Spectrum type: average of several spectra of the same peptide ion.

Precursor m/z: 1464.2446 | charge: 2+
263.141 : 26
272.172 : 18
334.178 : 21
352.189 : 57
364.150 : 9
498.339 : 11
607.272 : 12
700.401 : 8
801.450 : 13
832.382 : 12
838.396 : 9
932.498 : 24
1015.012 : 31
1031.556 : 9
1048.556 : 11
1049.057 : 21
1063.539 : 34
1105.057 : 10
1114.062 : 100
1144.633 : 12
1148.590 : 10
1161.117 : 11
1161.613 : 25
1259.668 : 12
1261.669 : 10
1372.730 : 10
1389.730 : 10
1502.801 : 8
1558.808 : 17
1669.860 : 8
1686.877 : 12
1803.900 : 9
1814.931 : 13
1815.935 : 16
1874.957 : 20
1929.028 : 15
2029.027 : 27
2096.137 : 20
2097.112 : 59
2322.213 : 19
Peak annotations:
y21²⁺+i 1161.613
y8 932.498
y19²⁺+i 1049.057
y19 2096.137
y2 272.172
y14 1558.808
y16+i 1815.935
y16 1814.931
y7 801.450
y11 1259.668
y15 1686.877
y10 1144.633
b8 832.382
b6 607.272
y4 498.339
y19²⁺ 1048.556
y21²⁺ 1161.117
y12 1372.730
y9 1031.556
internal TFD 364.150
y15-NH3 1669.860
y6 700.401
Peptide candidates:
  SGVTFDPQPALQQGELDLVMTSDILPR (99%)
Elemental formula: C128H207N33O43S
Calculated mass: 2926.4746 Da
Bond coverage: 14 of 26
From protein: HTH-type transcriptional regulator MetR (metR, P0A9F9)
Species: Escherichia coli
Order not shown by the fragments: S1-D6, P7-Q8, P9-L11, G14-E15, S22-D23, P26-R27

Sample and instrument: Sample source (organism): Escherichia coli. Fragmentation method: HCD.